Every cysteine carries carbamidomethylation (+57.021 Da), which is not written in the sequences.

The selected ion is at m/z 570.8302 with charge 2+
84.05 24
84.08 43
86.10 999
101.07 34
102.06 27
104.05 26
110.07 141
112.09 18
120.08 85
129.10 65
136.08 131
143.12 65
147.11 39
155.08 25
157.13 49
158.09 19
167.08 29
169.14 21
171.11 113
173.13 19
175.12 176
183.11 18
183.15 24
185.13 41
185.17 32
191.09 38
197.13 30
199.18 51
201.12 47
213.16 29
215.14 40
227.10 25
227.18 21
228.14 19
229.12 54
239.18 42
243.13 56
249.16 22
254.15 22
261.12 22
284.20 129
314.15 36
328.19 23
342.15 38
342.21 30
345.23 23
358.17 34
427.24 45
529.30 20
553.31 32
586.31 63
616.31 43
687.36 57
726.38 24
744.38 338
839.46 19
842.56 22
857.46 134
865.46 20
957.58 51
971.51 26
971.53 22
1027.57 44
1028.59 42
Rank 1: IGLLGTGPWAR, 0.99
Mods: none | Error: +0.6 ppm | Matched intensity: 55% | Cleavages seen: 7 of 10 | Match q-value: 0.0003 | Residues whose order the peaks leave open: G7-A10
Marked peaks: L/I immonium = 86.10; R-17 immonium = 112.09; a(2) = 143.12; internal GP = 155.08; y(1)-17 = 158.09; b(2) = 171.11; y(1) = 175.12; internal LL-28 = 199.18; internal LL = 227.18; b(3) = 284.20; y(5) = 586.31; y(6) = 687.36; y(7) = 744.38; y(8)-18 = 839.46; y(8) = 857.46; y(10) = 1027.57

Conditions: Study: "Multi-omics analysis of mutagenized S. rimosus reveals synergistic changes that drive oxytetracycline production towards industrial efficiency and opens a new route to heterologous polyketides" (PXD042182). Sampled organism(s): Streptomyces rimosus subsp. rimosus. Conditions of this sample: material: cells. The proteins were cleaved with trypsin. Mass spectrometer used: Q Exactive HF. These are deconvoluted peaks, so an ion of higher charge, the precursor included, can appear at its 1+ m/z.